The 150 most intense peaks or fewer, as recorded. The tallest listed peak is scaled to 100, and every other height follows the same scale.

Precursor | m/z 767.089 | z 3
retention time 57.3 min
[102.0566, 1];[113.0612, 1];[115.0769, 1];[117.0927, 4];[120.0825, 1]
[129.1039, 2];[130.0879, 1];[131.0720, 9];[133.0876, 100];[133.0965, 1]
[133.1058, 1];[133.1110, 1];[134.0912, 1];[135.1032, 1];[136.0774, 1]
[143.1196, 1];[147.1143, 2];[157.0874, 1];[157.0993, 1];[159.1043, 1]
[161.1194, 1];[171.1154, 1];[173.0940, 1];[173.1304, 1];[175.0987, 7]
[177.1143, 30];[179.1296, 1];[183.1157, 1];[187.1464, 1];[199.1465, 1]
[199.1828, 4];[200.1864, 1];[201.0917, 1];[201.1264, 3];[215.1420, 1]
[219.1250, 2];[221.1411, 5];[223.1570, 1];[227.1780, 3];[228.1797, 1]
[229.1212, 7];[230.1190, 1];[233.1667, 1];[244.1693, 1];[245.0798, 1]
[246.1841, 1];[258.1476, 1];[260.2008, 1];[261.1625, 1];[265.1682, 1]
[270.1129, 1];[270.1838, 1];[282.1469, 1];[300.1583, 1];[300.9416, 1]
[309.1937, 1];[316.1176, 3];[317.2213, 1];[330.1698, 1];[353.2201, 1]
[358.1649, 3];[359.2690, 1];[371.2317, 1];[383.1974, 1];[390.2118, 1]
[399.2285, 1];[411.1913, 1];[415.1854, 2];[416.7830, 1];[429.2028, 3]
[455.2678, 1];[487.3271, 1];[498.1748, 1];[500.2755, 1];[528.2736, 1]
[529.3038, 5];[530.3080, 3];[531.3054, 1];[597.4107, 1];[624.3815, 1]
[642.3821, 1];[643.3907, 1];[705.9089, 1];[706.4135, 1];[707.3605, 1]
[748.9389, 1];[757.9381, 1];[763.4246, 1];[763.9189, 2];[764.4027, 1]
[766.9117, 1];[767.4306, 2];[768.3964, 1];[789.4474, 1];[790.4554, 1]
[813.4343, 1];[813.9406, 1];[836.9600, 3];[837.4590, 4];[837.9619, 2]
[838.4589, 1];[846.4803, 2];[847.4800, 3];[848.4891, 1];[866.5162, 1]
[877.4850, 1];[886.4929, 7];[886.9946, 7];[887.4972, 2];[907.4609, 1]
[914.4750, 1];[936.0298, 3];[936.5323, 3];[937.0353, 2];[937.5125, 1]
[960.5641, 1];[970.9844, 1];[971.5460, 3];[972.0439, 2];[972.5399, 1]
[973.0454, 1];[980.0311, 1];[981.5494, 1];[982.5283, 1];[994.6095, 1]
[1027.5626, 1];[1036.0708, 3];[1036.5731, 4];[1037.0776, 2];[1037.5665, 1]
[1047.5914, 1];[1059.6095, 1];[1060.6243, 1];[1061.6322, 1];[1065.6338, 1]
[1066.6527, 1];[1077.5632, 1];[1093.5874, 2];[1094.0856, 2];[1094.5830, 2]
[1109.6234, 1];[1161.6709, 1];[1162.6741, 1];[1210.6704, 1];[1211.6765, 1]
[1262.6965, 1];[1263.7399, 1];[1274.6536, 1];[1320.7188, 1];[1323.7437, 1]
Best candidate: LDEAVVFDSLTKDELHQIVK
Reliability: 90%
Elemental formula: C103H167N25O34; Intensity explained: 27%; Bonds covered: 14 of 19; Organism: Leuconostoc gelidum; Neutral mass: 2298.245 Da
Fragment assignments:
imm(E): 102.0566
imm(F): 120.0825
y1-H2O: 129.1039
y1-NH3: 130.0879
y1: 147.1143
a2: 201.1264
b2: 229.1212
y4²⁺: 244.1693
y2: 246.1841
a3: 330.1698
b3: 358.1649
y3: 359.2690
b4-H2O: 411.1913
b4: 429.2028
y4: 487.3271
a5: 500.2755
b5: 528.2736
y12²⁺: 705.9089
y12²⁺ iso1: 706.4135
y13²⁺: 763.4246
y14²⁺: 836.9600
y14²⁺ iso1: 837.4590
y14²⁺ iso2: 837.9619
y14²⁺ iso3: 838.4589
y7: 866.5162
y15-H2O²⁺: 877.4850
y15²⁺: 886.4929
y15²⁺ iso1: 886.9946
y15²⁺ iso2: 887.4972
y16²⁺: 936.0298
y16²⁺ iso1: 936.5323
y16²⁺ iso2: 937.0353
y17²⁺: 971.5460
y17²⁺ iso1: 972.0439
y17²⁺ iso2: 972.5399
y17²⁺ iso3: 973.0454
y8: 981.5494
y18-NH3²⁺: 1027.5626
y18²⁺: 1036.0708
y18²⁺ iso1: 1036.5731
y18²⁺ iso2: 1037.0776
y19²⁺: 1093.5874
y19²⁺ iso1: 1094.0856
y19²⁺ iso2: 1094.5830

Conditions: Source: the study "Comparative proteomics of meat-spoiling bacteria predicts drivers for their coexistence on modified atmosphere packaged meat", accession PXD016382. Conditions of this sample: material: bacterial cells; medium: meat simulation medium; time: exponential growth phase. The proteins had been digested by trypsin. Instrument and fragmentation method: Q Exactive HF-X, HCD.